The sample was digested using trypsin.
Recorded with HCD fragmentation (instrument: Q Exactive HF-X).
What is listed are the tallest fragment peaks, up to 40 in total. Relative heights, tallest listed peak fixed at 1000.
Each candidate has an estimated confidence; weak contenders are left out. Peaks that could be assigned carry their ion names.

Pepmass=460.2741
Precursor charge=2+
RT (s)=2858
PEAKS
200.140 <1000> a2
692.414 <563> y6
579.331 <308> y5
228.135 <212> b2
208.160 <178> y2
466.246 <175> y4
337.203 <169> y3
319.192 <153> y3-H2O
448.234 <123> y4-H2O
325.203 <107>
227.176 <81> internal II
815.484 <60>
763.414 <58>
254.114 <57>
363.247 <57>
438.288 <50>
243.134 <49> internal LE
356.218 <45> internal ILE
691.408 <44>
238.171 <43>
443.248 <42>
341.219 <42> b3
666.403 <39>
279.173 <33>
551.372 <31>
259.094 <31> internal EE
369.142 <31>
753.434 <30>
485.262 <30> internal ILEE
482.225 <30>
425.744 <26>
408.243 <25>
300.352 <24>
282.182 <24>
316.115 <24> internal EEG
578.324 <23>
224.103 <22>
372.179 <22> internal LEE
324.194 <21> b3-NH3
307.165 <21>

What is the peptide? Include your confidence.
NIILEEGK(+4)
Confidence: 99%
Alternatives: nothing close

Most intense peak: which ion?
The annotation at m/z 200.140 is a2, which stands for the first 2 residues (NI), charge 1+, minus CO.